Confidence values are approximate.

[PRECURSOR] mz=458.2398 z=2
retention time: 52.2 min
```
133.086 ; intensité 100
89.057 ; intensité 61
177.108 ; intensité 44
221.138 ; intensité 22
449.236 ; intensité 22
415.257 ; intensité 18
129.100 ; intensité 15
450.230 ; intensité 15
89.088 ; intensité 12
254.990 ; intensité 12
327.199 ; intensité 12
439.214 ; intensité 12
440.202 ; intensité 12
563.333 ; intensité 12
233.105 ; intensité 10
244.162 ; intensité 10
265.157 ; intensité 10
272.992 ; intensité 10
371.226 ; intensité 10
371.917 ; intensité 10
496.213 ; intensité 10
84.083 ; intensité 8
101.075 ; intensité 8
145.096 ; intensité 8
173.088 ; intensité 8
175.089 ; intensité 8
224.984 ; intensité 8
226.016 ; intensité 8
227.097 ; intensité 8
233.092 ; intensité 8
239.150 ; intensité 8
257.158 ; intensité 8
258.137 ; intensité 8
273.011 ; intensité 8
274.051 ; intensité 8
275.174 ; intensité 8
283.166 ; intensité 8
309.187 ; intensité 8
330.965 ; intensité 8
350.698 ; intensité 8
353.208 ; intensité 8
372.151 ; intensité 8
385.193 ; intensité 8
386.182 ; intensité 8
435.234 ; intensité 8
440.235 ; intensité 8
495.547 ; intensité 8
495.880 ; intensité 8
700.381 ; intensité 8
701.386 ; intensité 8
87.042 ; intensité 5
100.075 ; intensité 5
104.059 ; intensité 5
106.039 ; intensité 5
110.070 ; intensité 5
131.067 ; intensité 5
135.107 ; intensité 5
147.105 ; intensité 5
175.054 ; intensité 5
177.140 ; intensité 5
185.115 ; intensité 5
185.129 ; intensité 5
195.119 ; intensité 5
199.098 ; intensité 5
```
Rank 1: QSHYRPK (90%)
Mods: none
Calculated mass: 914.4722 Da
Precursor neutral mass: 914.465 Da
Order taken from the database: Q1-S2, Y4-R5
Peak labels:
244.162	y2
563.333	y4
700.381	y5
350.698	y5 2+
385.193	b6 2+
129.100	y1-H2O
449.236	parent-H2O 2+
84.083	K-NH3 immonium
110.070	H immonium

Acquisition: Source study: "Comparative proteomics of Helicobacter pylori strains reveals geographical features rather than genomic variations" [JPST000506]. Sample conditions: organism: Helicobacter pylori. The proteins had been digested by trypsin.